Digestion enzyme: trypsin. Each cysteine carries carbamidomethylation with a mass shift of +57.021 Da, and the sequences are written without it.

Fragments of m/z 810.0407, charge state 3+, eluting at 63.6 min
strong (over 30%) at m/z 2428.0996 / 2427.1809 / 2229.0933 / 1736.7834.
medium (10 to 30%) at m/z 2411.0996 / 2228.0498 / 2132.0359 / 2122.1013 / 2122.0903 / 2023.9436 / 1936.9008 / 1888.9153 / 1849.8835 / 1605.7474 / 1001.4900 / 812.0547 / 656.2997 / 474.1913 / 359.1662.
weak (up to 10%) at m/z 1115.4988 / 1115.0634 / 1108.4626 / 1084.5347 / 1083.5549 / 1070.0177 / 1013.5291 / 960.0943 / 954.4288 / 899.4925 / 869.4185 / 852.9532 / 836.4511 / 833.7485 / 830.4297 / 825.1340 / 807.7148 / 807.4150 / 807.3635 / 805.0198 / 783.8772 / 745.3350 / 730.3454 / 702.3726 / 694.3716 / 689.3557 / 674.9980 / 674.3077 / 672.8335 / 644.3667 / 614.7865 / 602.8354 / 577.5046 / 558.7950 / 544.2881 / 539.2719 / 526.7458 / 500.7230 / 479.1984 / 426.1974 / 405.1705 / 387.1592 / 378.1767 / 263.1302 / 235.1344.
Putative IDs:
1. EAGFSSIMFDGSHYPIEENVAK: likely
Observed mass: 2427.100 Da
Fragment annotation:
ion	m/z
y6	689.3557
y8	899.4925
y14	1605.7474
y15	1736.7834
y16	1849.8835
y17	1936.9008
y18	2023.9436
y20	2228.0498
b4	405.1705
b4-H2O	387.1592
b5-H2O	474.1913
b7-H2O	674.3077
precursor	2428.0996